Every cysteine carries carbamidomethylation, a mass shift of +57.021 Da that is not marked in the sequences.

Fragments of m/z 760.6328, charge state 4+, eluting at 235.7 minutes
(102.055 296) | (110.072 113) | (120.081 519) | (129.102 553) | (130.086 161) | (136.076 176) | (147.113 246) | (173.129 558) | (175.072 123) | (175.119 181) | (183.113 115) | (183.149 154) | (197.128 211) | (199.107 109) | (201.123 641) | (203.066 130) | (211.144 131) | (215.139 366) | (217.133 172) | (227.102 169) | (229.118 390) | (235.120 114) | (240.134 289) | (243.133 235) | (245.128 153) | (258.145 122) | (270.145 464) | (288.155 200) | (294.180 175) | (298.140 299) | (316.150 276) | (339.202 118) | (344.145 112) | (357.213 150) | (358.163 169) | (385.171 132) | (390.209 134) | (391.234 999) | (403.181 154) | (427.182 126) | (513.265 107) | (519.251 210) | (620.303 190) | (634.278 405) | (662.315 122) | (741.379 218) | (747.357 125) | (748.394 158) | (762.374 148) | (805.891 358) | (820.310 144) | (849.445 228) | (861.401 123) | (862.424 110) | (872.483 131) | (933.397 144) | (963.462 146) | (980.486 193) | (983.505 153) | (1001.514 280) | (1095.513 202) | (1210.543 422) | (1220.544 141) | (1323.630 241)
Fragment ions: 147.113 = y1 +K; 294.180 = y2 +F; 391.234 = y3 +P; 620.303 = y5 +ND; 748.394 = y6 +K; 849.445 = y7 +T; 980.486 = y8 +M; 1095.513 = y9 +D; 1210.543 = y10 +D; 1323.630 = y11 +L; 662.315 = y11²⁺; 762.374 = y13²⁺ +SL; 805.891 = y14²⁺ +S; 862.424 = y15²⁺ +L; 963.462 = y17²⁺ +DS; 258.145 = b2 +EK; 357.213 = b3 +V; 1001.514 = b9; 129.102 = y1-H2O; 130.086 = y1-NH3; 240.134 = b2-H2O; 339.202 = b3-H2O; 513.265 = b5-H2O; 741.379 = b7-H2O; 983.505 = b9-H2O; 102.055 = a1; 173.129 = internal SI-CO; 175.072 = internal SS; 183.113 = internal SI-H2O; 201.123 = internal SI; 203.066 = internal DS; 215.139 = internal LE-CO; 217.133 = internal PF-CO; 229.118 = internal ID; 243.133 = internal LE; 245.128 = internal PF; 270.145 = internal SSI-H2O; 288.155 = internal SSI; 298.140 = internal SID-H2O; 316.150 = internal SID; 344.145 = internal LDD; 358.163 = internal DLE; 403.181 = internal SSID; 120.081 = F immonium
Best hit: EKVSSIDLEIDSLSSLLDDMTKNDPFK
Assignment confidence: 99%
PTMs: none; Elemental formula: C131H215N31O49S; Calculated monoisotopic mass: 3038.5006 Da; Intensity explained: 78%; Protein match: Zyxin (ZYX, Q15942); Protein positions: 139-165; Organism: Homo sapiens; Observed mass: 3038.502 Da; Order not shown by the fragments: E1-K2, S4-E9, D11-S12, S15-L16, N23-D24

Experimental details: Sample origin: Homo sapiens. Experimental condition: material: primary fibroblasts; treatment: untreated control; extract: cytoplasmic fraction; method: LC-MS/MS data-dependent, Q Exactive, label-free. Proteins were cut into peptides with trypsin. Fragmentation | HCD.